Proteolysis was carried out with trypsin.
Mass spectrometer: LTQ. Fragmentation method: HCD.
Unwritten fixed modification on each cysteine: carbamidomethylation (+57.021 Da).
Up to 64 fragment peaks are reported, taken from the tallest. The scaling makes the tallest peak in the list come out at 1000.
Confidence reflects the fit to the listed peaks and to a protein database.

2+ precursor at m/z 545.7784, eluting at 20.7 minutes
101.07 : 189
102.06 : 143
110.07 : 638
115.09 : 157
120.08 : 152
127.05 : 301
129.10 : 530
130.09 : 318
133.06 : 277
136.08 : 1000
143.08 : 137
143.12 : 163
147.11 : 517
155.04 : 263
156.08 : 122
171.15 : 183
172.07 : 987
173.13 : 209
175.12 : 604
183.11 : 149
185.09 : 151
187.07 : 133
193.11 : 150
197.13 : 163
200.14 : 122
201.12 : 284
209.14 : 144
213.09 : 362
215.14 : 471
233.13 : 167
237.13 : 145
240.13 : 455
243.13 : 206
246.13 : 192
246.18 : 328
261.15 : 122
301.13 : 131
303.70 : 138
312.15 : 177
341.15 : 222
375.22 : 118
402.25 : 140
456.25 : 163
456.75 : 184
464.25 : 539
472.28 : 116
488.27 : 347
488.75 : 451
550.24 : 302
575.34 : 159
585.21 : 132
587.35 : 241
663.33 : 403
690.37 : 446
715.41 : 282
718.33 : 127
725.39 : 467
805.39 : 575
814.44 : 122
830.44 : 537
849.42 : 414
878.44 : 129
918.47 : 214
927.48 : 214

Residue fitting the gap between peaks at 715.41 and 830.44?
The residue matching the gap of 115.03 is aspartate (D), residue mass 115.03.

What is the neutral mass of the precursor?
1089.542 Da, the result of (m/z minus 1.00728) times 2.

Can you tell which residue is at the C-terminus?
Arginine, written R.

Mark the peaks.
136.08 -> Imm-Y, 175.12 -> y1, 464.25 -> y8++, 830.44 -> y7, 715.41 -> y6, 587.35 -> y5, 927.48 -> y8, 101.07 -> Imm-Q, 233.13 -> a2, 102.06 -> Imm-E

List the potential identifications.
YPDQVALER
Confidence: very likely
Likely interfering peptide: GNLDDSLEVK (2+, m/z 545.27): 147.11 -> y1, 172.07 -> b2, 246.18 -> y2, 375.22 -> y3, 575.34 -> y5, 690.37 -> y6, 805.39 -> y7, 918.47 -> y8